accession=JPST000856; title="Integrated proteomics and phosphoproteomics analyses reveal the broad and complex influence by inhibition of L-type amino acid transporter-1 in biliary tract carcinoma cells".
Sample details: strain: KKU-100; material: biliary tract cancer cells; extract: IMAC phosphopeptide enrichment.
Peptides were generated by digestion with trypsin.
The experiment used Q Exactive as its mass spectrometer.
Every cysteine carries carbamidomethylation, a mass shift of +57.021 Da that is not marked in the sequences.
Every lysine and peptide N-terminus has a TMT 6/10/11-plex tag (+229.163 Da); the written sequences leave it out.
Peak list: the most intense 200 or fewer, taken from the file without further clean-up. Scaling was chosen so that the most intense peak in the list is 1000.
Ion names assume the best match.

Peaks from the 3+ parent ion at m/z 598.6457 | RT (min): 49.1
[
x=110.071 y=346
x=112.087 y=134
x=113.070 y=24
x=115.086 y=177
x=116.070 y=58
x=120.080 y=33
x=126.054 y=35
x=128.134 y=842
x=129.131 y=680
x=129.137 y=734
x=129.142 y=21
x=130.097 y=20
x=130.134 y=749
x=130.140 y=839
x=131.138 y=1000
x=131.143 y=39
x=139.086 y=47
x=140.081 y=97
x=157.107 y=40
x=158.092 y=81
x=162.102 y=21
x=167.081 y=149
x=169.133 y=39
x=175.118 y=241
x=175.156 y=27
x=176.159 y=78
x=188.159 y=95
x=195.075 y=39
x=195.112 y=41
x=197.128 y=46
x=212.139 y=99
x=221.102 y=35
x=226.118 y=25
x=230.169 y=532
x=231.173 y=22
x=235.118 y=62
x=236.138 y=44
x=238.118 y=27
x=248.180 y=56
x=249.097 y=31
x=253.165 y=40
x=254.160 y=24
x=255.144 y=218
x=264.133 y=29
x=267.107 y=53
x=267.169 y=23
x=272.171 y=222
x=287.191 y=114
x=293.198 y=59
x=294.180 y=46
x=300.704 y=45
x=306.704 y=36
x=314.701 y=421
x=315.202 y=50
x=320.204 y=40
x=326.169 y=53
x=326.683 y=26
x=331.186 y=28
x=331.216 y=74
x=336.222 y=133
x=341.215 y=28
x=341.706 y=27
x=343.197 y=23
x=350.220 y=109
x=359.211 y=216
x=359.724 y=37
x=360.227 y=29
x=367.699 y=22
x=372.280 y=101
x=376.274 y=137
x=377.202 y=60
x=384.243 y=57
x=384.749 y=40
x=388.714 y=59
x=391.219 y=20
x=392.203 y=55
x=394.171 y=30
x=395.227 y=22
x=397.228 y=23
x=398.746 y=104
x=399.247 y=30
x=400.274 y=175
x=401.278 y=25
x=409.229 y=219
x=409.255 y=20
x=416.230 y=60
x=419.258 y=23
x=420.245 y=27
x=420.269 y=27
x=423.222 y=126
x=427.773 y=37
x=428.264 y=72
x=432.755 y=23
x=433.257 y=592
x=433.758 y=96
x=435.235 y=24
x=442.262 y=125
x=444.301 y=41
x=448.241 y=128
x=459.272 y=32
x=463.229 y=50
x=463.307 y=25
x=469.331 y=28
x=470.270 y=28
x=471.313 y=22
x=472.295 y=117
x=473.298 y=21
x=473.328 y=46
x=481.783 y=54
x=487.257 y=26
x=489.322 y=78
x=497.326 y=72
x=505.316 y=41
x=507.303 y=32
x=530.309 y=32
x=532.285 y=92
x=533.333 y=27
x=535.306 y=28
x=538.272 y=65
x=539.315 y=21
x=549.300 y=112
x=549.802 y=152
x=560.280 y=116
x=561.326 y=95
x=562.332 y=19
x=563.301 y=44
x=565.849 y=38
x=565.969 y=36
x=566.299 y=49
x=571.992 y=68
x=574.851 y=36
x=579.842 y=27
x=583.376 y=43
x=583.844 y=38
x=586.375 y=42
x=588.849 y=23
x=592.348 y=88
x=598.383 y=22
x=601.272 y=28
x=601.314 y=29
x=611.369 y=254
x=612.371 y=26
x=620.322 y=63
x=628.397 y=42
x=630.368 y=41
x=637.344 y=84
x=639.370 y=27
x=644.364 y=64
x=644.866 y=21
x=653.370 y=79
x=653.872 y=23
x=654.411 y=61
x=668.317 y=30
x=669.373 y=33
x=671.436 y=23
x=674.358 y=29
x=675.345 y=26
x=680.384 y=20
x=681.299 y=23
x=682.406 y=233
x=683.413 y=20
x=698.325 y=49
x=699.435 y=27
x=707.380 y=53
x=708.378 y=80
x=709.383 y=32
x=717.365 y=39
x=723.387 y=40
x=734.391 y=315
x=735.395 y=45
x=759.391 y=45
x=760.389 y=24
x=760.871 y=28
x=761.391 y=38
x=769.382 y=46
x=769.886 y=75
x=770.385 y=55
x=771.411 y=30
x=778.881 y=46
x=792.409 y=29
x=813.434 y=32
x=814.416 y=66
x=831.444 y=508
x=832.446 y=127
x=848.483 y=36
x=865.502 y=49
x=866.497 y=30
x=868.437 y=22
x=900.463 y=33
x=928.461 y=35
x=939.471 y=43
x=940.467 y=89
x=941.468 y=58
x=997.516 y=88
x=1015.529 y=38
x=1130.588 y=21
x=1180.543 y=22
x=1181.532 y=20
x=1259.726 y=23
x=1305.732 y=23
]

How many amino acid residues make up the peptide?
Residue count: 13.

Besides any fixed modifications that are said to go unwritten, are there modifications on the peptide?
Yes, the following: phosphorylation on S6.

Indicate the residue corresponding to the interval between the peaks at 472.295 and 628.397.
The observed gap, 156.102, agrees with the residue mass of arginine (R), 156.101.

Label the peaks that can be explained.
175.118 (y1+), 272.171 (y2+), 409.229 (y3+), 538.272 (y4+), 637.344 (y5+), 734.391 (y6+), 367.699 (y6++), 831.444 (y7+), 416.230 (y7++), 359.211 (b1+), 472.295 (b2+), 628.397 (b3+), 314.701 (b3++), 699.435 (b4+), 350.220 (b4++), 398.746 (b5++), 157.107 (y1-H2O+), 158.092 (y1-NH3+), 254.160 (y2-H2O+), 255.144 (y2-NH3+), 391.219 (y3-H2O+), 392.203 (y3-NH3+), 717.365 (y6-NH3+), 813.434 (y7-H2O+), 814.416 (y7-NH3+), 900.463 (y8-H3PO4+), 997.516 (y9-H3PO4+), 669.373 (y12-H3PO4++), 611.369 (b3-NH3+), 682.406 (b4-NH3+), 341.215 (b4-H2O++), 341.706 (b4-NH3++), 865.502 (b6-H3PO4+), 433.257 (b6-H3PO4++), 481.783 (b7-H3PO4++), 530.309 (b8-H3PO4++), 579.842 (b9-H3PO4++), 644.364 (b10-H3PO4++), 331.216 (a1+), 444.301 (a2+), 671.436 (a4+), 169.133 (internal PV-CO), 195.112 (internal PP), 197.128 (internal PV), 235.118 (internal HP), 249.097 (internal EH-H2O), 267.107 (internal EH), 294.180 (internal PPV), 326.169 (internal PVE), 423.222 (internal PPVE), 463.229 (internal PVEH), 560.280 (internal PPVEH), 110.071 (imm H), 112.087 (imm R-NH3), 230.169 (tag ion), 128.134 (reporter ion), 129.131 (reporter ion), 129.137 (reporter ion), 129.142 (reporter ion), 130.134 (reporter ion), 130.140 (reporter ion), 131.138 (reporter ion), 131.143 (reporter ion), 231.173 (tag ion isotope), 315.202 (b3++ isotope), 399.247 (b5++ isotope), 433.758 (b6-H3PO4++ isotope), 473.298 (b2+ isotope), 612.371 (b3-NH3+ isotope), 644.866 (b10-H3PO4++ isotope), 683.413 (b4-NH3+ isotope), 735.395 (y6+ isotope), 832.446 (y7+ isotope)

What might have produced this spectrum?
ELRAPS[Phospho]PPVEHPR, 99%

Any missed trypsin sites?
1 missed: after R3.

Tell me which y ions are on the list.
y1, y2, y3, y4, y5, y6 and y7.